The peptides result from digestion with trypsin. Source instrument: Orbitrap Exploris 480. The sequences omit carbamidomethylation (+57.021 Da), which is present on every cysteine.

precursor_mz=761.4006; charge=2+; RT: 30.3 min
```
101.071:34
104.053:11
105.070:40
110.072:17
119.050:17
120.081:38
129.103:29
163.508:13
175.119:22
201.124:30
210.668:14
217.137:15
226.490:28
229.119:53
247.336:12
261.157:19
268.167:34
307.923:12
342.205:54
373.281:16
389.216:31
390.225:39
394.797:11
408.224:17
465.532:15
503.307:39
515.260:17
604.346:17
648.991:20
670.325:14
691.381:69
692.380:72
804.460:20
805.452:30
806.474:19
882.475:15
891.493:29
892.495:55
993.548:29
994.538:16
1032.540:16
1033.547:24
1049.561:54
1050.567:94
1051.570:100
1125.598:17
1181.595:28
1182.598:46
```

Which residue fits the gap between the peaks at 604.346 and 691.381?
The gap is 87.035, which matches serine (S), residue mass 87.032.

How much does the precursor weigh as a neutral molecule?
That works out to 1520.787 Da: (m/z − 1.00728) × 2.

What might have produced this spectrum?
LDLMGTSISGSALTR [99%]

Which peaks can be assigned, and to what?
[(104.053, "immonium M"), (175.119, "y1"), (201.124, "a2"), (229.119, "b2"), (342.205, "b3"), (604.346, "y6"), (691.381, "y7"), (804.460, "y8"), (891.493, "y9"), (1032.540, "y11-NH3"), (1049.561, "y11")]

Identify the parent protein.
Protein DIA2 (DIA2, Q08496), residues 556 to 570.